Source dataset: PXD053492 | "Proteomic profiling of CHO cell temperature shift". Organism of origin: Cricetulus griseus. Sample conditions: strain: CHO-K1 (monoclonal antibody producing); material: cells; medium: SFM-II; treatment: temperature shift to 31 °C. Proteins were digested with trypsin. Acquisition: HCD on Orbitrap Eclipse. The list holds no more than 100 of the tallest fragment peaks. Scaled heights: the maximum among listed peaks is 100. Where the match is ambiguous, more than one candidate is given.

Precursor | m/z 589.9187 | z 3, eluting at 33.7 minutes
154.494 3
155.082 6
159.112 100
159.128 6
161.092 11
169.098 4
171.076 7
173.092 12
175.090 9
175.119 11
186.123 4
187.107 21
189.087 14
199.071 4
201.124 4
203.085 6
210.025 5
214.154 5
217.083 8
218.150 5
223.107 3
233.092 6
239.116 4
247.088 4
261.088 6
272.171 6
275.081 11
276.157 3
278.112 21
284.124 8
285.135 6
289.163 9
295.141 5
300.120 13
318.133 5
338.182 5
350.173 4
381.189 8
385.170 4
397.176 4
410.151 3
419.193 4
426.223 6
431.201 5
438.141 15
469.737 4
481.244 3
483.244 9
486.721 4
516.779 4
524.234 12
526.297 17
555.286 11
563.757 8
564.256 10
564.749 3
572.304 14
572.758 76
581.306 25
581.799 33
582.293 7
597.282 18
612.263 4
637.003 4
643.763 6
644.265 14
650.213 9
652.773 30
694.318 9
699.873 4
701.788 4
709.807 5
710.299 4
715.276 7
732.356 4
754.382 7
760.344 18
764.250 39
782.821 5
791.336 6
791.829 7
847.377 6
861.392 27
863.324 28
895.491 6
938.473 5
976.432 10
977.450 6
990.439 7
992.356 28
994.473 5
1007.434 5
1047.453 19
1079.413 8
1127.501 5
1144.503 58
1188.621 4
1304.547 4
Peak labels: int. PG = 155.082; a2 = 159.112; b2-H2O = 169.098; y1 = 175.119; b2 = 187.107; int. NC(cam)-CO = 247.088; int. NC(cam) = 275.081; int. YN = 278.112; int. PGE = 284.124; y2 = 289.163; b3 = 350.173; int. PGET = 385.170; y3 = 426.223; y7 2+ = 431.201; int. YNC(cam) = 438.141; y4 = 483.244; y8-H2O 2+ = 486.721; y9 2+ = 524.234; y10-H2O 2+ = 563.757; y10-NH3 2+ = 564.256; y10 2+ = 572.758; y5 = 597.282; y11-H2O 2+ = 643.763; y11-NH3 2+ = 644.265; y11 2+ = 652.773; y12 2+ = 709.807; y6 = 760.344; y13-NH3 2+ = 782.821; y13 2+ = 791.336; y7 = 861.392; y8 = 990.439; y9 = 1047.453; y10-NH3 = 1127.501; y10 = 1144.503; y11 = 1304.547
Proposed sequence: SVYNC(cam)PGETYNGHNR [very high, 99%]
Elemental formula: C73H106N24O26S | Calculated monoisotopic mass: 1766.7431 Da | Explained intensity: 52% | Bonds covered: 13 of 14 | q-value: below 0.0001 | Protein: Alpha-N-acetylglucosaminidase (Naglu, G3HLX3) | Species: Cricetulus griseus | Precursor neutral mass: 1766.734 Da | Order not shown by the fragments: S1-V2